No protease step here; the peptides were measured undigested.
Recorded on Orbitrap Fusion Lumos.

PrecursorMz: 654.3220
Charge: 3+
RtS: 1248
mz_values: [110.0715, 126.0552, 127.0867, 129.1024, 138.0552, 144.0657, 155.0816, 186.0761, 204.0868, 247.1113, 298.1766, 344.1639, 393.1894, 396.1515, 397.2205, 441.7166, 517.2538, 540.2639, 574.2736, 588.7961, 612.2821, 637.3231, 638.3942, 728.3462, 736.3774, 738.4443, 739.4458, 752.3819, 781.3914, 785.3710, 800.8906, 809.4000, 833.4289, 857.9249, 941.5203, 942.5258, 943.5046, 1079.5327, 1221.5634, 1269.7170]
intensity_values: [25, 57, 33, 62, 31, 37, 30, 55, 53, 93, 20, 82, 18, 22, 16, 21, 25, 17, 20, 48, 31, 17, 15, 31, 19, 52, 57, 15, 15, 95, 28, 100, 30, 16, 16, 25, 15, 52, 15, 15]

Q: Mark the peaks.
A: 247.11 (y2 +PM) | 344.16 (y3 +P) | 612.28 (y7) | 1079.53 (y11) | 540.26 (y11++) | 588.80 (y12++ +P) | 155.08 (b2 +GP) | 517.25 (b5 +PHQ) | 574.27 (b6 +G) | 728.35 (b8 +PG) | 785.37 (b9 +G) | 393.19 (b9++) | 441.72 (b10++ +P) | 752.38 (b16++) | 809.40 (b18++ +GG) | 857.92 (b19++ +P) | 800.89 (b18-NH3++) | 127.09 (a2) | 110.07 (Imm-H)

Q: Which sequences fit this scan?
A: GPPHQGPGGPPNQKGPGGPPM
Reliability: secure, 99%

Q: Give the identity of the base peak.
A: Ion b18++ is the peak at m/z 809.4000: the first 18 residues (GPPHQGPGGPPNQKGPGG), charge 2+.

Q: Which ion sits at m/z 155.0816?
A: m/z 155.0816 is b2: the first 2 residues (GP), charge 1+.